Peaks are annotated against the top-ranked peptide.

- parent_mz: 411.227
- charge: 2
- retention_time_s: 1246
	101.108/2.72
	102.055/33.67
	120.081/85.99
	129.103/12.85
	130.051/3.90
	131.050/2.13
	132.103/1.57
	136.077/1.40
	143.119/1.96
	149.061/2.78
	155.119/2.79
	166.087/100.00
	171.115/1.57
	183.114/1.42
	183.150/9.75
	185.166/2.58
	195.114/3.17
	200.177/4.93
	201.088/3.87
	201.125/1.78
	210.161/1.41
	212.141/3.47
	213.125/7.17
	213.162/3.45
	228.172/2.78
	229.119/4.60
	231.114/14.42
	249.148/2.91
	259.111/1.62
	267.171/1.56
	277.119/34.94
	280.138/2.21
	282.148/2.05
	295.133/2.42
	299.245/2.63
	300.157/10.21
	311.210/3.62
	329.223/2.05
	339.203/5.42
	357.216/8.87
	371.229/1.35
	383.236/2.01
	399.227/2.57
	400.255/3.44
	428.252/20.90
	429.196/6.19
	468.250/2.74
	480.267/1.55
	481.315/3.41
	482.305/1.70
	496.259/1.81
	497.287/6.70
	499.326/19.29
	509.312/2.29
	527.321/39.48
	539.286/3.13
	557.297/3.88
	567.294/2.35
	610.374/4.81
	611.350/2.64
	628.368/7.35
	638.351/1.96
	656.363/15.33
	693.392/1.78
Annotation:
166.087,y1
120.081,imm F
527.321,b5
277.119,y2-H2O
102.055,imm E
428.252,b4
499.326,a5
656.363,b6
300.157,internal VEA
357.216,b3
628.368,a6
339.203,b3-H2O
200.177,a2
229.119,internal VE
201.088,internal EA
400.255,a4
228.172,b2
101.108,a1
399.227,internal VEAV
295.133,y2
509.312,b5-H2O
329.223,a3
282.148,internal VEA-H2O
638.351,b6-H2O
143.119,internal AV-CO
201.125,internal VE-CO
171.115,internal AV
210.161,b2-H2O
Peptide matches:
  KVEAVEF | good
PTMs: none
Elemental formula: C38H60N8O12
Matched intensity: 76%
Termini: one end was not made by the enzyme
Residues the ladder does not order: K1-V2

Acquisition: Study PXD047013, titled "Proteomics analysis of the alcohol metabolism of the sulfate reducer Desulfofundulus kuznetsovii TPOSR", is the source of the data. The sample was obtained from Desulfofundulus sp. TPOSR. Recorded for this sample: strain: TPOSR (DSM 110707); genome: GCF_011393055.1; material: cells; time: mid-exponential phase. Proteins were cut into peptides with trypsin. The peptide ions were fragmented by HCD; the mass spectrometer was Orbitrap Exploris 480.